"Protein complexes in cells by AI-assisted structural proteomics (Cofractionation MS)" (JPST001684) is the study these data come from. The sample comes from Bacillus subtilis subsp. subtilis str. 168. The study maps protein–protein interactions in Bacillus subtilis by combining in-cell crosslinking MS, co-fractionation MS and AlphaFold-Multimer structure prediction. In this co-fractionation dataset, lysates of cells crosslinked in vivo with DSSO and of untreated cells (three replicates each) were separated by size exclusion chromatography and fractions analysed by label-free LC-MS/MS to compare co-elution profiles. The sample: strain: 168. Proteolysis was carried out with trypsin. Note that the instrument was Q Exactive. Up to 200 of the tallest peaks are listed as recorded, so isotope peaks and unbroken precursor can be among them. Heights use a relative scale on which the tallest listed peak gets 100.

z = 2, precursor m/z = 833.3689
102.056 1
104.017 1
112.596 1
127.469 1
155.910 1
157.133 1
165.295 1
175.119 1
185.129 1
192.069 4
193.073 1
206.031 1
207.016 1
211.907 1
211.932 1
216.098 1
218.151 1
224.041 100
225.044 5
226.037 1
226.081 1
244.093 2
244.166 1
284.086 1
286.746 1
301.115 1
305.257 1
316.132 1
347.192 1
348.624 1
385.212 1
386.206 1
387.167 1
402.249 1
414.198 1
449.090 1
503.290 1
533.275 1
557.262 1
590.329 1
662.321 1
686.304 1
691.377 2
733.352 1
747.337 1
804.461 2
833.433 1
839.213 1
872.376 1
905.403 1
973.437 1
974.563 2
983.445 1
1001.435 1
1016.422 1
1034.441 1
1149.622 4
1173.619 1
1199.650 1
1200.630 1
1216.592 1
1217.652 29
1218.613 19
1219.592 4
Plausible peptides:
#1 GEM(+15.99)VDM(+15.99)INNGNGQVR [60%]
Neutral mass: 1664.723 Da
Fragment matches:
175.119: y1
102.056: immonium E
402.249: y3
385.212: y3-NH3